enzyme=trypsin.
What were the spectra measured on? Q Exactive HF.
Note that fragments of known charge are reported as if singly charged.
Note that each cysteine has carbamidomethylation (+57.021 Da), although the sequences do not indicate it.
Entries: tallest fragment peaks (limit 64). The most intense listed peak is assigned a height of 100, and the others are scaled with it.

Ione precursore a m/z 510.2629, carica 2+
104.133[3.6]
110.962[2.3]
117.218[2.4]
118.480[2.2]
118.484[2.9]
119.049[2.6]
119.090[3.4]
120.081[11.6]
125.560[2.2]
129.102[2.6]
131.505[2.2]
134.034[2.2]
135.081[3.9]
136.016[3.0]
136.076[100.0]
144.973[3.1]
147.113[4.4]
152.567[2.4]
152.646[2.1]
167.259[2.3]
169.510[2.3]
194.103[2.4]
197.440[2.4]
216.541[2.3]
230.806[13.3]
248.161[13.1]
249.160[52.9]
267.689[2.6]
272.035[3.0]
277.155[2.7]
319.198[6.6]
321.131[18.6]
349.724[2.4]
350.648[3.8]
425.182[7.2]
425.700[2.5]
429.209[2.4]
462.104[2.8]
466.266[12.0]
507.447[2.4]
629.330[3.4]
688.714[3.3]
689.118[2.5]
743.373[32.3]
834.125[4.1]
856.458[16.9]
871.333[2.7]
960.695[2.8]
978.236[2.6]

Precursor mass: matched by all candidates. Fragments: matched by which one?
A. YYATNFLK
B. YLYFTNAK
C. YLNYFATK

C, i.e. YLNYFATK. b and y ions matched: 2 for A, 4 for B and 8 for C.

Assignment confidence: high
Identified fragments: 136.076 is Imm-Y | 249.160 is a2 | 743.373 is y6 | 856.458 is y7 | 248.161 is y2 | 466.266 is y4 | 120.081 is Imm-F | 425.182 is internal NYF | 319.198 is y3 | 147.113 is y1 | 629.330 is y5 | 277.155 is b2 | 129.102 is y1-H2O